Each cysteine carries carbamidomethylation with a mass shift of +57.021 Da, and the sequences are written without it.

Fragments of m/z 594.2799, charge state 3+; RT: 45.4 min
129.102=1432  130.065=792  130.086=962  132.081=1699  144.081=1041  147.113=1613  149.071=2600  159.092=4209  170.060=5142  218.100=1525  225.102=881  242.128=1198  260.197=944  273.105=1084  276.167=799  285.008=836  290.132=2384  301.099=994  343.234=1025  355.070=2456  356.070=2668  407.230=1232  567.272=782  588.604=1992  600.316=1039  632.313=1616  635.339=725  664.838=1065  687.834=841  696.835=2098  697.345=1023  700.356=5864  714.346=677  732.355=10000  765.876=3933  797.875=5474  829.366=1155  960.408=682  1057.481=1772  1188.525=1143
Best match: WMAEIERDDIDM(ox)LK
Reliability: confident
Not ruled out: -
Modified residues: oxidation on M12
Elemental formula: C76H121N19O26S2
Theoretical neutral mass: 1779.8172 Da
Mass error: +0.4 ppm
Share of listed intensity explained: 61%
Protein's organism: Homo sapiens
Order not shown by the fragments: I5-D9, I10-D11
Peak identities: 732.36 is y12++, 700.36 is y12-CH4SO++, 797.88 is y13++, 159.09 is imm(W), 765.88 is y13-CH4SO++, 290.13 is a2+, 696.84 is y11++, 588.60 is prec-NH3+++, 632.31 is y10++, 147.11 is y1+, 129.10 is y1-H2O+, 407.23 is y3+, 664.84 is y11-CH4SO++, 600.32 is y10-CH4SO++, 343.23 is y3-CH4SO+, 130.09 is y1-NH3+, 260.20 is y2+, 687.83 is y11-H2O++, 635.34 is y5+

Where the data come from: Sample from Homo sapiens. The proteins were cleaved with trypsin. The fragments were produced by HCD.